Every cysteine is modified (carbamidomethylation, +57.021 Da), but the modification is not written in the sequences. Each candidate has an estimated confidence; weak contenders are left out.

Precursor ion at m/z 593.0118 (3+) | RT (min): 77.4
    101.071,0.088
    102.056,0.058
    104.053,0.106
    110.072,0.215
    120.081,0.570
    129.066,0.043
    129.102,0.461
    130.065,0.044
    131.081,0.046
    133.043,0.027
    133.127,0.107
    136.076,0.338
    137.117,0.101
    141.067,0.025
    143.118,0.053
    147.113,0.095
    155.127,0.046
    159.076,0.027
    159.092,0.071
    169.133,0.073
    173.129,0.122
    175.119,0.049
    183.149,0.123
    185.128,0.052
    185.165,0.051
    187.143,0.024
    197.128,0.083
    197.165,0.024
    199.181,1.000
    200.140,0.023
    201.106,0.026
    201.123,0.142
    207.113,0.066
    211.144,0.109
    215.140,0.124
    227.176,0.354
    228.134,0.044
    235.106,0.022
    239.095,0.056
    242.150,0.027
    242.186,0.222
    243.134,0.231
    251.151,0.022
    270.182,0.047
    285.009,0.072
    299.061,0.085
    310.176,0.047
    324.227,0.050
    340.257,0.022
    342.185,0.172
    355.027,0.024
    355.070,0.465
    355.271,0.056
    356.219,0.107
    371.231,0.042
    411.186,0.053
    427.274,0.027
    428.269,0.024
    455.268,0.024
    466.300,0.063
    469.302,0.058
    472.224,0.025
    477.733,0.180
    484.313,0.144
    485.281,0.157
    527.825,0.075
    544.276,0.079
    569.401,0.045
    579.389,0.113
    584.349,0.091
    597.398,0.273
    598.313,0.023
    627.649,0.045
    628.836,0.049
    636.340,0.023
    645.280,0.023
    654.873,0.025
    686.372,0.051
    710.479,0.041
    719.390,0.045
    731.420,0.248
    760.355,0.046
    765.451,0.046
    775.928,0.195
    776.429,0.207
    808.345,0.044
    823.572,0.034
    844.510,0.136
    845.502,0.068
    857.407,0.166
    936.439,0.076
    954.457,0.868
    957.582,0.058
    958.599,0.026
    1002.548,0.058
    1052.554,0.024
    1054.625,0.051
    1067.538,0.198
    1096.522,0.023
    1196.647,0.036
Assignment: LILELKLPPTDAYYK
ID confidence: 99%
Chemical formula: C86H137N17O23; Calculated mass: 1776.0073 Da; Source protein: 116 kDa U5 small nuclear ribonucleoprotein component (EFTUD2, Q15029); Position in protein: 263-277; Species: Homo sapiens; Order not shown by the fragments: T10-D11, A12-Y13
Matched peaks: 147.113 -> y1 | 310.176 -> y2 | 544.276 -> y4 | 760.355 -> y6 | 857.407 -> y7 | 954.457 -> y8 | 477.733 -> y8++ | 1067.538 -> y9 | 598.313 -> y10++ | 654.873 -> y11++ | 719.390 -> y12++ | 775.928 -> y13++ | 227.176 -> b2 | 340.257 -> b3 | 469.302 -> b4 | 710.479 -> b6 | 823.572 -> b7 | 129.102 -> y1-H2O | 936.439 -> y8-H2O | 199.181 -> a2 | 355.271 -> int LKL | 356.219 -> int ILE | 371.231 -> int ELK | 411.186 -> int PPTD | 484.313 -> int LELK | 102.056 -> imm E | 136.076 -> imm Y | 776.429 -> y13++ M+1

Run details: organism=Homo sapiens. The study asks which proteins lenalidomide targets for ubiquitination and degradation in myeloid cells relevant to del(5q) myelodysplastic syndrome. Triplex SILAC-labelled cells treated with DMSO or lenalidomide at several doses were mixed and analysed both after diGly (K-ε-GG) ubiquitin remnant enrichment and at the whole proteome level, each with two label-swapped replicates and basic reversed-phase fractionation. Triplex SILAC-labelled cells treated with DMSO or lenalidomide; lysates digested, either anti-K-ε-GG (diGly) peptide enrichment or whole proteome; basic reversed-phase fractionation; LC-MS/MS on Q Exactive. Experimental condition: extract: whole proteome; method: triplex SILAC (light/medium/heavy), basic reversed-phase fractionation, Q Exactive; silac mix: light DMSO, medium lenalidomide 1 uM, heavy lenalidomide 10 uM; fraction: 05. Protease used: trypsin. The spectra were recorded with HCD fragmentation.